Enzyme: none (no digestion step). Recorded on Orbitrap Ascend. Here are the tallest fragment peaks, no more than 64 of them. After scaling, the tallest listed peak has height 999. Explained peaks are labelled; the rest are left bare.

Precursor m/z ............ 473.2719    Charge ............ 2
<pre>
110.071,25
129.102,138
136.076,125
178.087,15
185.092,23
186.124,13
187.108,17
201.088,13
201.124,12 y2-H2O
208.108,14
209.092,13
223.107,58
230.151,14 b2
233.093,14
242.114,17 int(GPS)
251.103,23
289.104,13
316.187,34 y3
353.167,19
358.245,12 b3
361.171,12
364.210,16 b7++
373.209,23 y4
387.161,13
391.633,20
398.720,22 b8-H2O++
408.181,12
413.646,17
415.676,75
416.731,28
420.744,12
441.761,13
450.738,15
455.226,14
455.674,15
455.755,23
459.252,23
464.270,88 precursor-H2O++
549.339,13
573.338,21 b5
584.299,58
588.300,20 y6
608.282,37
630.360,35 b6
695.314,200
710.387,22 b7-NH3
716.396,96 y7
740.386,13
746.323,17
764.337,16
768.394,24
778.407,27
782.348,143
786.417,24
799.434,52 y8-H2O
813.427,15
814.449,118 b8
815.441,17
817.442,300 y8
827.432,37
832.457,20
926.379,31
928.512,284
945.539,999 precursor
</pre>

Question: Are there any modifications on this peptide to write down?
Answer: Nope.

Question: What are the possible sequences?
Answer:
1) KTKSQGPSL: secure

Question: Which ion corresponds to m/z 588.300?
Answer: m/z 588.300 is due to y6, that is, the last 6 residues (SQGPSL), charge 1+.

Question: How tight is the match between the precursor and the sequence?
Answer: The m/z should be 473.2718 in theory, so the error is +0.2 ppm.